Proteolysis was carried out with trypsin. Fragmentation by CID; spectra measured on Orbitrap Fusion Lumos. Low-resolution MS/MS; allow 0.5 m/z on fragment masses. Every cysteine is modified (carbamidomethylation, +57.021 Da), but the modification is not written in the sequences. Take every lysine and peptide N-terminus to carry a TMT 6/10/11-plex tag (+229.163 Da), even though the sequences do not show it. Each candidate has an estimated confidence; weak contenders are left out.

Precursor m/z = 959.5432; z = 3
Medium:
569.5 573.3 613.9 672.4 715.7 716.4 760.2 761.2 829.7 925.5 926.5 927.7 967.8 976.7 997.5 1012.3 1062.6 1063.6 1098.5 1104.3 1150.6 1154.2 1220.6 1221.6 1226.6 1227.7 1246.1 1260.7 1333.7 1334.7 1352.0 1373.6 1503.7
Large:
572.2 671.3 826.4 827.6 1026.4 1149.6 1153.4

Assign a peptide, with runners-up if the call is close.
QVDVPTQTGAFGILASHVPTLQVLR [99%]

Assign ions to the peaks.
826.4 -> y7; 925.5 -> y8; 1062.6 -> y9; 1149.6 -> y10; 1220.6 -> y11; 1333.7 -> y12; 1153.4 -> y22++; 1260.7 -> y24++; 572.2 -> b3; 671.3 -> b4; 997.5 -> b7; 1098.5 -> b8; 1226.6 -> b10; 613.9 -> b10++; 1373.6 -> b11; 715.7 -> b12++; 976.7 -> b17++; 1026.4 -> b18++; 1246.1 -> b22++; 1352.0 -> b24++; 573.3 -> b3 iso1; 672.4 -> b4 iso1; 926.5 -> y8 iso1; 1063.6 -> y9 iso1; 1150.6 -> y10 iso1; 1221.6 -> y11 iso1; 1227.7 -> b10 iso1; 1334.7 -> y12 iso1

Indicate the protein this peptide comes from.
ATP synthase F(1) complex subunit delta, mitochondrial (A0A8D1J8R6), residues 57 to 81; number of other genes with the same peptide: 2.

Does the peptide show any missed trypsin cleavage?
Zero missed sites.